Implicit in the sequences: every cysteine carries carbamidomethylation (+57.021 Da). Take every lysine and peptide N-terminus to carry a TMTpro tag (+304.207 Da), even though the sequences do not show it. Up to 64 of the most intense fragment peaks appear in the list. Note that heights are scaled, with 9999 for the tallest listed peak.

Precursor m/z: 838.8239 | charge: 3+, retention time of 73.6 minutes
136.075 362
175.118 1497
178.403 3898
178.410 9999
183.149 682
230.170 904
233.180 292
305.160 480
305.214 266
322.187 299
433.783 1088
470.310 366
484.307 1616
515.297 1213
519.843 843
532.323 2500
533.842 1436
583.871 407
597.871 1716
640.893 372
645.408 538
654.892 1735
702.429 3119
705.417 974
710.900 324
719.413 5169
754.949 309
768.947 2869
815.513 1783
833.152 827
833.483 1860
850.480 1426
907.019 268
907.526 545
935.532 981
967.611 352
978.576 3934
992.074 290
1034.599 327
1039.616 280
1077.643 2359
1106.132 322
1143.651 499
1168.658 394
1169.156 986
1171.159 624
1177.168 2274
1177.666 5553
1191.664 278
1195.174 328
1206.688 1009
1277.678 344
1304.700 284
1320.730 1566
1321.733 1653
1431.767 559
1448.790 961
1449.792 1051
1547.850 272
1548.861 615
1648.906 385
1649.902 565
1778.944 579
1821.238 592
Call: KETVQNEVYLGLPIFR (confidence 0.99)
Formula: C104[13C]14H190N24[15N]4O31
Theoretical neutral mass: 2513.4503 Da
Error: -0.2 ppm
Share of listed intensity explained: 59%
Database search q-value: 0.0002
Order taken from the database: K1-E2, P13-I14
Labelled peaks: immonium Y 136.08, y1+ 175.12, y2-NH3+ 305.16, tag ion 305.21, y2+ 322.19, b2++ 433.78, b3++ 484.31, y4-NH3+ 515.30, y4+ 532.32, b4++ 533.84, b5++ 597.87, y5+ 645.41, b6++ 654.89, y6+ 702.43, b7-NH3++ 710.90, b7++ 719.41, b8++ 768.95, y7+ 815.51, p-NH3+++ 833.15, p-NH3+++ iso1 833.48, b9++ 850.48, b10++ 907.02, b10++ iso1 907.53, b11++ 935.53, b3+ 967.61, y8+ 978.58, b12++ 992.07, y9+ 1077.64, y10+ 1206.69, y11+ 1320.73, y11+ iso1 1321.73, y12-NH3+ 1431.77, y12+ 1448.79, y12+ iso1 1449.79, y13+ 1547.85, y14+ 1648.91, y14+ iso1 1649.90

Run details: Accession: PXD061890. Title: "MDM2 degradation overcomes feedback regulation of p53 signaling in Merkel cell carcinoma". Material from Homo sapiens was analysed. Protease for the digest: trypsin. Instrument used: Orbitrap Fusion Lumos. Fragmentation used: HCD.